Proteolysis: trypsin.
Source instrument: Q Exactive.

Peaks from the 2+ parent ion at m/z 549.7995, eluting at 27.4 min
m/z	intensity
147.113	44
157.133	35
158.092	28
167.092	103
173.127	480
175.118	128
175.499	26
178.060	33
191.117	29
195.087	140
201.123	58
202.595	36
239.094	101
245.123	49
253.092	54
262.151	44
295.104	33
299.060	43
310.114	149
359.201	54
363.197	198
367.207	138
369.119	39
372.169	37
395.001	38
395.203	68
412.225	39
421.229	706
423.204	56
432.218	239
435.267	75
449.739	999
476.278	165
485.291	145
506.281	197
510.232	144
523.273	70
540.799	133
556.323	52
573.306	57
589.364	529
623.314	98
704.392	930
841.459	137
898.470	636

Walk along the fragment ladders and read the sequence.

At charge 2+, a precursor m/z of 549.7995 gives a neutral mass of 1097.584 Da.

y series, C-terminal end first, starting from the mass of water plus a proton (19.018):
y1 175.118: +156.100 = R
y2 262.151: +87.033 = S
y3 363.197: +101.046 = T
y4 476.278: +113.081 = L/I
y5 589.364: +113.086 = L/I
y6 704.392: +115.028 = D
y7 841.459: +137.067 = H
y8 898.470: +57.011 = G
MH+ exceeds the last y ion by 200.12, corresponding to a gap that may be L/I + S, or T + V (this step gives no order)

Reading from the N-terminal end, the b series starts at a proton (1.007):
b2 201.123: +200.116 = a gap that may be L/I + S, or T + V (this step gives no order)
b4 395.203: +194.080 = a gap that may be G + H (this step gives no order)
b5 510.232: +115.029 = D
b6 623.314: +113.082 = L/I

From these steps alone: <gap 200.116>GHDLLTSR. Leu and Ile weigh the same, so both are written L.

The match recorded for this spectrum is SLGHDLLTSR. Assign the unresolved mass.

The gap of 200.116 is SL, calculated 200.116.
Total: 1097.583 Da calculated, 1097.584 Da from the precursor.

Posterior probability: 99%
Peaks accounted for: y1-17 = 158.092, internal GH-28 = 167.092, a2 = 173.127, y1 = 175.118, internal GH = 195.087, b2 = 201.123, y2-17 = 245.123, internal HD = 253.092, y2 = 262.151, internal GHD = 310.114, y3 = 363.197, a4 = 367.207, b4 = 395.203, y7-18^2 = 412.225, y7^2 = 421.229, y8^2 = 449.739, y4 = 476.278, y9^2 = 506.281, b5 = 510.232, y5 = 589.364, b6 = 623.314, y6 = 704.392, y7 = 841.459, y8 = 898.470